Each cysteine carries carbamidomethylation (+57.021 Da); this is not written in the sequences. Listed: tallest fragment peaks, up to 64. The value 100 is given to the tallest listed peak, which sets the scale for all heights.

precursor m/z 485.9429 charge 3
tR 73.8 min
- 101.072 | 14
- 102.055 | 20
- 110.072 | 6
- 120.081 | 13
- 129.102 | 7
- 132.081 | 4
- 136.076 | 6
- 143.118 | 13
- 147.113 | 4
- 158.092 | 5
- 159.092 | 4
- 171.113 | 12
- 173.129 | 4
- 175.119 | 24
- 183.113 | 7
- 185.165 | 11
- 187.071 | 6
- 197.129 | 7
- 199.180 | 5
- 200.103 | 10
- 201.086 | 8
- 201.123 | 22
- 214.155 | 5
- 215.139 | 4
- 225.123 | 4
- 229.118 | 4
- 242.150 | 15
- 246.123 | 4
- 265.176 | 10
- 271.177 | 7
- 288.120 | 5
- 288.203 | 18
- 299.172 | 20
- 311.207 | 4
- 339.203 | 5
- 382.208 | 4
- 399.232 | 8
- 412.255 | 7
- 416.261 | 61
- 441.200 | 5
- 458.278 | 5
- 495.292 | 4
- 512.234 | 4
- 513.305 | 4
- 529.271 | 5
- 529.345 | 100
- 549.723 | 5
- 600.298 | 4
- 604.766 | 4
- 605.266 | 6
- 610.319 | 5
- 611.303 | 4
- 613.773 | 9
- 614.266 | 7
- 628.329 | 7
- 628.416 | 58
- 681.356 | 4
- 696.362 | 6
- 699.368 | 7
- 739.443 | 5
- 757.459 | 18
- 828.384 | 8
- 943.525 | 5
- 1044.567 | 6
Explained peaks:
- y1+, 175.119
- y2+, 288.203
- y3+, 416.261
- y4+, 529.345
- y4++, 265.176
- y5+, 628.416
- y6+, 757.459
- y8+, 943.525
- y9+, 1044.567
- b2+, 171.113
- b3+, 299.172
- b4+, 412.255
- b5+, 513.305
- b6+, 628.329
- b7+, 699.368
- y1-NH3+, 158.092
- y3-NH3+, 399.232
- y6-H2O+, 739.443
- b5-H2O+, 495.292
- b6-H2O+, 610.319
- b6-NH3+, 611.303
- b7-H2O+, 681.356
- a2+, 143.118
- a3+, 271.177
- int. DA, 187.071
- int. LT-H2O, 197.129
- int. AQ, 200.103
- int. AE, 201.086
- int. EV-CO, 201.123
- int. QL-CO, 214.155
- int. LT, 215.139
- int. EV, 229.118
- int. QL, 242.150
- int. TDA, 288.120
- immonium Q, 101.072
- immonium E, 102.055
Ranking:
1. VAQLTDAEVLQIR	0.99
PTMs: none
Formula: C63H110N18O21
Precursor error: -1.7 ppm
Share of listed intensity explained: 77%
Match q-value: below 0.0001
Observed mass: 1454.807 Da

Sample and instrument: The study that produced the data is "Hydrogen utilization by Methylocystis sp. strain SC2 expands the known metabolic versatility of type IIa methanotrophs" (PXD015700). The sample was sourced from Methylocystis hydrogenophila. Conditions of this sample: strain: SC2; material: cells. Digestion protease: trypsin. Acquisition was done on Q Exactive.